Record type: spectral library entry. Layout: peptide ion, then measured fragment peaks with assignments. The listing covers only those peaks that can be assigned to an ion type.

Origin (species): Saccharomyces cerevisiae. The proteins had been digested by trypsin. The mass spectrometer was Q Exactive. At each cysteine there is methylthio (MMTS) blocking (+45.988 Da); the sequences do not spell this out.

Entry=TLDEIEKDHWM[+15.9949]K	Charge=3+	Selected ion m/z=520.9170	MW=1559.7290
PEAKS
110.071,10 [imm(H)]
129.102,50 [y(1)-H2O]
130.086,4 [y(1)-NH3]
147.112,21 [y(1)]
159.091,6 [imm(W)]
187.144,100 [a(2)]
197.128,3 [b(2)-H2O]
215.138,17 [b(2)]
230.149,2 [y(2)-CH4SO]
294.146,9 [y(2)]
312.156,2 [b(3)-H2O]
330.166,2 [b(3)]
358.160,7 [int(LDE)]
416.227,3 [y(3)-CH4SO]
480.224,7 [y(3)]
551.771,4 [y(8)++]
553.289,3 [y(4)-CH4SO]
616.290,2 [y(9)++]
617.285,3 [y(4)]
641.806,13 [y(10)-CH4SO++]
673.809,17 [y(10)++]
730.337,4 [y(11)++]
732.312,6 [y(5)]
925.451,3 [y(7)-CH4SO]
926.438,7 [b(8)-H2O]
989.443,4 [y(7)]
$$$$
Estimated confidence: high

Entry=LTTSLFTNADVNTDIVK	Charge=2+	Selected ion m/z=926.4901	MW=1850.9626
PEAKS
129.102,11 [y(1)-H2O]
197.129,16 [b(2)-H2O]
215.138,15 [b(2)]
298.175,14 [b(3)-H2O]
385.208,39 [b(4)-H2O]
474.299,11 [y(4)]
498.290,11 [b(5)-H2O]
689.381,34 [y(6)]
788.439,15 [y(7)]
903.471,21 [y(8)]
974.514,19 [y(9)]
1088.553,40 [y(10)]
1189.607,83 [y(11)]
1336.661,100 [y(12)]
$$$$
Estimated confidence: high

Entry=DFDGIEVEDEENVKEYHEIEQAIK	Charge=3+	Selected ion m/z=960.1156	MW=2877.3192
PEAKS
235.107,100 [a(2)]
258.143,7 [int(KE)]
260.195,6 [y(2)]
263.102,41 [b(2)]
320.122,9 [int(FDG)]
331.230,7 [y(3)]
350.134,7 [a(3)]
378.128,25 [b(3)]
435.150,57 [b(4)]
520.237,20 [a(5)]
548.232,8 [b(5)]
588.331,10 [y(5)]
701.421,7 [y(6)]
967.524,7 [y(8)]
1051.995,8 [y(17)++]
1157.052,8 [y(19)-H2O++]
1166.057,11 [y(19)++]
1259.621,10 [y(10)]
1387.710,27 [y(11)]
$$$$
Estimated confidence: high

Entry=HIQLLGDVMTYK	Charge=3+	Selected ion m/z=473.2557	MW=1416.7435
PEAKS
101.071,9 [imm(Q)]
110.071,98 [imm(H)]
129.102,100 [y(1)-H2O]
130.086,12 [y(1)-NH3]
136.076,90 [imm(Y)]
147.112,31 [y(1)]
223.155,28 [a(2)]
251.150,40 [b(2)]
272.123,8 [int(GDV)]
310.175,25 [y(2)]
361.197,73 [b(3)-H2O]
379.209,56 [b(3)]
411.222,27 [y(3)]
492.291,91 [b(4)]
542.263,34 [y(4)]
641.329,13 [y(5)]
777.427,8 [b(7)]
813.375,40 [y(7)]
$$$$
Estimated confidence: high

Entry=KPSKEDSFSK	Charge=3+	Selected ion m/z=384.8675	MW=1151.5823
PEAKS
84.045,2 [imm(E-H2O)]
84.081,100 [imm(K-NH3)]
102.055,2 [imm(E)]
120.081,3 [imm(F)]
129.102,24 [y(1)-H2O]
130.086,8 [y(1)-NH3]
147.113,2 [y(1)]
157.097,3 [b(3)++]
216.134,4 [y(2)-H2O]
234.144,8 [y(2)]
468.244,8 [y(4)]
512.750,9 [y(9)++]
583.271,3 [y(5)]
712.313,6 [y(6)]
927.435,10 [y(8)]
$$$$
Estimated confidence: high